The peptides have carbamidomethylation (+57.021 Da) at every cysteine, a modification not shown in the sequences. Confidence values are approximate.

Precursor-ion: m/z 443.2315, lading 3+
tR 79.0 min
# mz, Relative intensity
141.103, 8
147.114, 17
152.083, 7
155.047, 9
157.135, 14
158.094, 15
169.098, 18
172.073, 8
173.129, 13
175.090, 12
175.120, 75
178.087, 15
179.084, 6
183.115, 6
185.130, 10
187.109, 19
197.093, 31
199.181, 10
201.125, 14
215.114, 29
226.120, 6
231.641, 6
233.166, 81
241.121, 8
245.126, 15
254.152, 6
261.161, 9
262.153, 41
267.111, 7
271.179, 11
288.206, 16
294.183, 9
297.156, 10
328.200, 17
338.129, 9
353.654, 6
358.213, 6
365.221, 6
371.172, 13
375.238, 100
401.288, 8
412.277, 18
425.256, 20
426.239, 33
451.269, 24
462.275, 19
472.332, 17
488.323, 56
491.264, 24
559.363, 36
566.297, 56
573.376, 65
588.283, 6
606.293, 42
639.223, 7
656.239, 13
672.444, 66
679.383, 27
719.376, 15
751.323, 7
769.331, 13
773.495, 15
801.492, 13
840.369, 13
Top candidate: GNW(diox)HELAILSR
Est. probability: 0.85
Elemental formula: C58H90N18O18
Monoisotopic mass: 1326.6680 Da
Share of listed intensity explained: 37%
Measured neutral mass: 1326.673 Da
Residues the ladder does not order: G1-N2, W3-H4
Interpreted peaks:
- 175.120: y1
- 262.153: y2
- 375.238: y3
- 488.323: y4
- 559.363: y5
- 672.444: y6
- 801.492: y7
- 172.073: b2
- 769.331: b6
- 840.369: b7
- 158.094: y1-NH3
- 245.126: y2-NH3
- 358.213: y3-NH3
- 271.179: y5-H2O 2+
- 155.047: b2-NH3
- 639.223: b5-NH3
- 751.323: b6-H2O

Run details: Sample from Bombyx mori. Experimental condition: material: whole animal; time: egg, freshly laid (white); stage: egg. Digestion was done with trypsin. Instrument = Orbitrap Exploris 480; fragmentation = HCD.